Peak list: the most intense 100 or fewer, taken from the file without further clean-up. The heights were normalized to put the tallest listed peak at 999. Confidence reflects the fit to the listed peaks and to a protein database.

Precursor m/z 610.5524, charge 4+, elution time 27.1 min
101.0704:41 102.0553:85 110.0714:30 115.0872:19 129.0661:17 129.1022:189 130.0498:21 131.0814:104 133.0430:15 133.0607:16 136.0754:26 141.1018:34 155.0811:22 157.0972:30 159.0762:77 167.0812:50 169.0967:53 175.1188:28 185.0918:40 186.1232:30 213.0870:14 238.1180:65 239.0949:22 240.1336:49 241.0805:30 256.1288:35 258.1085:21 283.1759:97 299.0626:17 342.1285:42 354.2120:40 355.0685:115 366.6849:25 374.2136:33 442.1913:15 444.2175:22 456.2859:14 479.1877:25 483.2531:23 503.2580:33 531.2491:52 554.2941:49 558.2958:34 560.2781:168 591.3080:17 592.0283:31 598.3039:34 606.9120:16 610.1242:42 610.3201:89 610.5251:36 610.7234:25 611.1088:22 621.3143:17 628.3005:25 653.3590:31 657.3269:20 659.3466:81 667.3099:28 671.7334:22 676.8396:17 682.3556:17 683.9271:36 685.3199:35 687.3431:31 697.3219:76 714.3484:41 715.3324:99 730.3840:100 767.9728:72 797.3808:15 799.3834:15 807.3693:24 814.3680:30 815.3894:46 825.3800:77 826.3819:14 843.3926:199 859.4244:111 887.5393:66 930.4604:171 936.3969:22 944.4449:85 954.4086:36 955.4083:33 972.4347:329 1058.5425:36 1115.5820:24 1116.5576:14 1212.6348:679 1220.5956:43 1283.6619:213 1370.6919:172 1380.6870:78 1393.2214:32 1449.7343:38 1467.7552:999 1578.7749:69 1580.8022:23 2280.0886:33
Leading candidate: SAERSPSQEPSAPGKAEAVGEQAR
Confidence in the match: 99%
Lower-ranked matches: none in contention
Calculated monoisotopic mass: 2438.1786 Da
Precursor mass error: +0.8 ppm
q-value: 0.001
Protein match: Eukaryotic translation initiation factor 3 subunit B (Eif3b, Q8JZQ9)
Protein's organism: Mus musculus
Observed mass: 2438.180 Da
Stretches of unproven order: S1-A2, E3-R4, Q22-A23
Annotated peaks: y1 = 175.1188, y3 = 374.2136, y4 = 503.2580, y5 = 560.2781, y6 = 659.3466, y7 = 730.3840, y8 = 859.4244, y9 = 930.4604, y10 = 1058.5425, y11 = 1115.5820, y11 2+ = 558.2958, y12 = 1212.6348, y13 = 1283.6619, y14 = 1370.6919, y15 = 1467.7552, b2 = 159.0762, b4 = 444.2175, b5 = 531.2491, b6 = 628.3005, b7 = 715.3324, b8 = 843.3926, b9 = 972.4347, y12-NH3 2+ = 598.3039, y14-H2O 2+ = 676.8396, y15-H2O = 1449.7343, y16-H2O = 1578.7749, b7-H2O = 697.3219, b8-H2O = 825.3800, a2 = 131.0814, a7 = 687.3431, a9 = 944.4449, internal-VG-CO = 129.1022, internal-AP-CO = 141.1018, internal-PG = 155.0811, internal-VG = 157.0972, internal-SP-H2O = 167.0812, internal-AP = 169.0967, internal-SP = 185.0918, internal-GK = 186.1232, internal-PSA-H2O = 238.1180, internal-PSA = 256.1288, internal-QE = 258.1085, internal-PGK = 283.1759, internal-APGK = 354.2120, internal-PSQE = 442.1913, internal-PGKAE = 483.2531, internal-PGKAEA = 554.2941, imm(Q) = 101.0704, imm(E) = 102.0553, b8-H2O isotope = 826.3819

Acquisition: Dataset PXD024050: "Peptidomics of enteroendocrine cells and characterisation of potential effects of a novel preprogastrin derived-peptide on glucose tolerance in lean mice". The sample was taken from Mus musculus. No protease step here; the peptides were measured undigested. Spectrometer: Q Exactive.